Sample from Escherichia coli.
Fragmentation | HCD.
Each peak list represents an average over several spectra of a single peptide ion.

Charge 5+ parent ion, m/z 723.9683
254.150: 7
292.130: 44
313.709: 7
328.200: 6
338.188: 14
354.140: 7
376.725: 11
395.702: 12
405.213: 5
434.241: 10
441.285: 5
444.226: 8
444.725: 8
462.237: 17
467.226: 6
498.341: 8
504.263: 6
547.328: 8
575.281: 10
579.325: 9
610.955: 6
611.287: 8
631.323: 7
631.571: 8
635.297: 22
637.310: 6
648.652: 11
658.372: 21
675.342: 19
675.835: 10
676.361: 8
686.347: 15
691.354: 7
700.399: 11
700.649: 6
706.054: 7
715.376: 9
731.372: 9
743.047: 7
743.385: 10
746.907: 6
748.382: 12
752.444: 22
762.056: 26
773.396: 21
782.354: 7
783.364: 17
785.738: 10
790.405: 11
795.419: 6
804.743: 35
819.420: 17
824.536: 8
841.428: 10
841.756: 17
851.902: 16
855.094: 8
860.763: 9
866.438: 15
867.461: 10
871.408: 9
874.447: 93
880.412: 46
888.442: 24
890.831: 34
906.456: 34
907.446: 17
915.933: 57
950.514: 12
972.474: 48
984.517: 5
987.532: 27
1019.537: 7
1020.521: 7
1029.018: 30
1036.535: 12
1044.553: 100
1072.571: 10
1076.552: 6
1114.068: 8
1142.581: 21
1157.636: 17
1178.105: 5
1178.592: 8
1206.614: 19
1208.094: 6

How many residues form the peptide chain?
It contains 34 residues.

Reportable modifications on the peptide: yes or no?
No, none to report.

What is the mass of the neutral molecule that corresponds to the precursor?
Using (m/z − 1.00728) × 5, the mass is 3614.805 Da.

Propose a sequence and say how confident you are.
NKFNMLASIGQGAGGLLLAGHTDTVPFDDGRWTR
Confidence in the match: confident

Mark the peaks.
y(5)^2+ 338.188
y(6) 790.405
y(6)^2+ 395.702
y(9)^2+ 575.281
y(13)^2+ 783.364
y(14)^2+ 851.902
y(15)^2+ 880.412
y(16)^2+ 915.933
y(16)^3+ 610.955
y(17)^2+ 972.474
y(17)^3+ 648.652
y(18)^2+ 1029.018
y(18)^3+ 686.347
y(20)^2+ 1114.068
y(20)^3+ 743.047
y(21)^2+ 1142.581
y(21)^3+ 762.056
y(22)^2+ 1178.105
y(22)^3+ 785.738
y(23)^2+ 1206.614
y(23)^3+ 804.743
y(25)^3+ 866.438
b(4) 504.263
b(5) 635.297
b(6) 748.382
b(7) 819.420
b(8) 906.456
b(9) 1019.537
b(10) 1076.552
b(12)^2+ 631.323
y(15)-H2O^2+ 871.408
b(8)-H2O 888.442
b(8)-H2O^2+ 444.725
int HTD 354.140
y(16)^3+ isotope 611.287
y(20)^3+ isotope 743.385
b(8) isotope 907.446
y(22)^2+ isotope 1178.592

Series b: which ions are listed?
b4, b5, b6, b7, b8, b9, b10 and b12.

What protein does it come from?
Acetylornithine deacetylase (argE, P23908), residues 60 to 93.

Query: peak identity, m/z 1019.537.
The ion b(9) gives the peak at m/z 1019.537; it corresponds to the first 9 residues (NKFNMLASI), charge 1+.

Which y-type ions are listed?
y5, y6, y9, y13, y14, y15, y16, y17, y18, y20, y21, y22, y23 and y25.